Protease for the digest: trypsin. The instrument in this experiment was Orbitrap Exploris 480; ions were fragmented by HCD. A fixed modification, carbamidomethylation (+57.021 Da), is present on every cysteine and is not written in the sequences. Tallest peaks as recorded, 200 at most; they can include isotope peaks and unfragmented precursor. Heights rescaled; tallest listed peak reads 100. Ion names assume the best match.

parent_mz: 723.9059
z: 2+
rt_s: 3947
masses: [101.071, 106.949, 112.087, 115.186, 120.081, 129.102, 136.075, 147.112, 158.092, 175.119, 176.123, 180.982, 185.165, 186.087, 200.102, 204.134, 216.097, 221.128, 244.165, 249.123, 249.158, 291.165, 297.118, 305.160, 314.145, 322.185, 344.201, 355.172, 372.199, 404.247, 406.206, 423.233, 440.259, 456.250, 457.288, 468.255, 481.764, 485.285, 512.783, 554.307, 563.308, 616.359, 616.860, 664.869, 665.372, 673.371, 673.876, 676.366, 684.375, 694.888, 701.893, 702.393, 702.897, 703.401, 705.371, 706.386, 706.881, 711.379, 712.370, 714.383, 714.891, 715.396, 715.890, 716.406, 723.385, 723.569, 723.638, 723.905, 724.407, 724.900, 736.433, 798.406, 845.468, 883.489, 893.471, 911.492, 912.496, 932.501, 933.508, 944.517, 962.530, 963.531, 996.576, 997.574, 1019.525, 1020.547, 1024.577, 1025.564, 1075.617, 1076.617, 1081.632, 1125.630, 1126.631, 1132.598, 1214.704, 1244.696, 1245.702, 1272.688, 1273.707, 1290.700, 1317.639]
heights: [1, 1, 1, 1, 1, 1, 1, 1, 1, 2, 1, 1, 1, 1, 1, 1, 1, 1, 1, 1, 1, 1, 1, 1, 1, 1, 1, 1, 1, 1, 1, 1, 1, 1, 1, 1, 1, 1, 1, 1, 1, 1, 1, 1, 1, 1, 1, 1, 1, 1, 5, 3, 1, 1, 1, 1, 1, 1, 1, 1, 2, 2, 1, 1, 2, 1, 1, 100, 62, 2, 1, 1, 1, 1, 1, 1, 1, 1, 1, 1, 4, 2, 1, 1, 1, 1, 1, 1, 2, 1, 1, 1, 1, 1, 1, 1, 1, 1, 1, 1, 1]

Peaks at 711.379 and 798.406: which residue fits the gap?
Delta = 87.027; match: serine (S) (residue mass 87.032).

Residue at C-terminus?
Arginine, symbol R.

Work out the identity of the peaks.
175.119 y1, 322.185 y2, 423.233 y3, 736.433 y6, 962.530 y8, 481.764 y8^2, 1075.617 y9, 616.359 y10^2, 673.371 y11^2, 216.097 b2, 372.199 b3, 485.285 b4, 711.379 b6, 798.406 b7, 911.492 b8, 456.250 b8^2, 1024.577 b9, 512.783 b9^2, 1125.630 b10, 563.308 b10^2, 1272.688 b11, 158.092 y1-17, 305.160 y2-17, 406.206 y3-17, 944.517 y8-18, 1214.704 y10-17, 664.869 y11-17^2, 355.172 b3-17, 468.255 b4-17, 893.471 b8-18, 554.307 b10-18^2, 344.201 a3, 457.288 a4, 996.576 a9, 1244.696 a11, 714.891 precursor-18^2, 715.396 precursor-17^2, 723.905 precursor^2, 221.128 int. TF-28, 249.123 int. TF, 112.087 Imm-R-17, 120.081 Imm-F, 176.123 y1 M+1, 616.860 y10^2 M+1, 665.372 y11-17^2 M+1, 673.876 y11^2 M+1, 724.407 precursor^2 M+1, 912.496 b8 M+1, 963.531 y8 M+1, 997.574 a9 M+1, 1076.617 y9 M+1, 1126.631 b10 M+1, 1245.702 a11 M+1

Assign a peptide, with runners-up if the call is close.
TNRIPESIITFR
Est. probability: 0.99